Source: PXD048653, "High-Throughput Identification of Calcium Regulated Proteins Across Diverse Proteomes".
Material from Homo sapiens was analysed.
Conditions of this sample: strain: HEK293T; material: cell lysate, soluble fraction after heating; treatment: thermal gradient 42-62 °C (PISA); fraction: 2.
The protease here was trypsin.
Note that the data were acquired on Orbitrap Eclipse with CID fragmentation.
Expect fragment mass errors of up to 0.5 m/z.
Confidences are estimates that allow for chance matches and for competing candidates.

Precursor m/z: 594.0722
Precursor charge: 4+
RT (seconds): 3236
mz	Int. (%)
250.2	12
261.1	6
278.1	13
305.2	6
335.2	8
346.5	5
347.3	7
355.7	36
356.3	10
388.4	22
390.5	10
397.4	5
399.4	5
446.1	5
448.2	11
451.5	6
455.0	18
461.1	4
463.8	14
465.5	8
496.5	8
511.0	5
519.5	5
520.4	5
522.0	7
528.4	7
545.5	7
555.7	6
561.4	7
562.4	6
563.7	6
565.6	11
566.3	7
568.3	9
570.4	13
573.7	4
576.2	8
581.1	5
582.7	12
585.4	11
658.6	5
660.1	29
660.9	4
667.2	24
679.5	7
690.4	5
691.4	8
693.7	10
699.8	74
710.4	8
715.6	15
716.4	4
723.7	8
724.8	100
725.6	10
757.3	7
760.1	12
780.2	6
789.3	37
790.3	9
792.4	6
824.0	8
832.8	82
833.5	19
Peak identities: {"y_9^2+": 724.8, "y_11^2+": 832.8, "y_12^3+": 699.8, "y_10^2+": 789.3, "b_3^2+": 355.7, "y_8^2+": 660.1, "y_9-18^2+": 715.6, "b_5^2+": 463.8, "b_2": 278.1, "a_2": 250.2, "y_5^2+": 465.5, "b_3": 710.4, "y_3": 679.5, "y_4": 792.4, "b_2-17": 261.1}
Rank 1: NYK(tmtpro)SEEEFIHINNK(tmtpro)
Reliability: secure, 99%
Other possibilities: -
Monoisotopic mass: 2372.2622 Da
Precursor mass error: -1.0 ppm
Matched intensity: 52%
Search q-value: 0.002
Neutral mass: 2372.260 Da
Residues the ladder does not order: N1-Y2, E7-I9, N12-K14